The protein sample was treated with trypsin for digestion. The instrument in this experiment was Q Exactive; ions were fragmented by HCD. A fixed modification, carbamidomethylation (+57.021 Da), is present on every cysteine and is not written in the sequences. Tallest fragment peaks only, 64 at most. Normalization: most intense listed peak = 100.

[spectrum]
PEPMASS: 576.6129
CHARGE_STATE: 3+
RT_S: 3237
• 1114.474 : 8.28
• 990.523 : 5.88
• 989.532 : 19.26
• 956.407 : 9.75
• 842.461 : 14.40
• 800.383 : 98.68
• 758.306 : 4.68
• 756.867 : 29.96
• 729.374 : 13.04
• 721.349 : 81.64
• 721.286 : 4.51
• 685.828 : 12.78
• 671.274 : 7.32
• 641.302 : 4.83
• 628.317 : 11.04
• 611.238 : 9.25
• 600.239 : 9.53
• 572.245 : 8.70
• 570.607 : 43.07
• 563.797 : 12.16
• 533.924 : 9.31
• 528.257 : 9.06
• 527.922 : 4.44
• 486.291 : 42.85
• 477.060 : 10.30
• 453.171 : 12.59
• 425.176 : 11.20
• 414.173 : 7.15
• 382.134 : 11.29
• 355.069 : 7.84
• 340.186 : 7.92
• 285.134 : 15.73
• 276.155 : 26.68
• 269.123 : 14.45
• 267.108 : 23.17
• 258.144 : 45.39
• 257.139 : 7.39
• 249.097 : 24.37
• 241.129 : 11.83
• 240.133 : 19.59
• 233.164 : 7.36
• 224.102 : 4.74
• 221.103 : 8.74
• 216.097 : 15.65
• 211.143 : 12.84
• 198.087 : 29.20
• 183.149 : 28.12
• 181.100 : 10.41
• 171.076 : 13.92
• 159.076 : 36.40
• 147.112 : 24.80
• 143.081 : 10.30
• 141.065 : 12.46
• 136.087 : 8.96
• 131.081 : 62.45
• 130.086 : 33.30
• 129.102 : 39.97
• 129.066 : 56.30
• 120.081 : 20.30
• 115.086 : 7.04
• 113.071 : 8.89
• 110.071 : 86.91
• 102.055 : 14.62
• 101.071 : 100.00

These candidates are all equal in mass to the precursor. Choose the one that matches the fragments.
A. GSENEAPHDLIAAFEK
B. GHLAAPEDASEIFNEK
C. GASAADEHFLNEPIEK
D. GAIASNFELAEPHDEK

C. Counting the matched b and y ions gives 2 for A, 2 for B, 14 for C and 4 for D.

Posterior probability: 0.99
Matched peaks:
a2 101.071
Imm-E 102.055
Imm-H 110.071
internal AA-CO 115.086
Imm-F 120.081
b2 129.066
y1-H2O 129.102
y1-NH3 130.086
internal AS-CO 131.081
internal AS-H2O 141.065
internal AA 143.081
y1 147.112
internal AS 159.076
internal PI-CO 183.149
b3-H2O 198.087
internal PI 211.143
b3 216.097
internal EH-H2O 249.097
internal HF-CO 257.139
y2-H2O 258.144
internal EH 267.108
b4-H2O 269.123
y2 276.155
internal HF 285.134
internal EPI 340.186
internal DEH 382.134
internal EHF 414.173
internal ADEH 453.171
y4 486.291
y14 3+ 533.924
y9 2+ 563.797
precursor-H2O 3+ 570.607
y10 2+ 628.317
y11 2+ 685.828
b8-H2O 721.286
y12 2+ 721.349
y6 729.374
y13 2+ 756.867
y14 2+ 800.383
y7 842.461
y8 989.532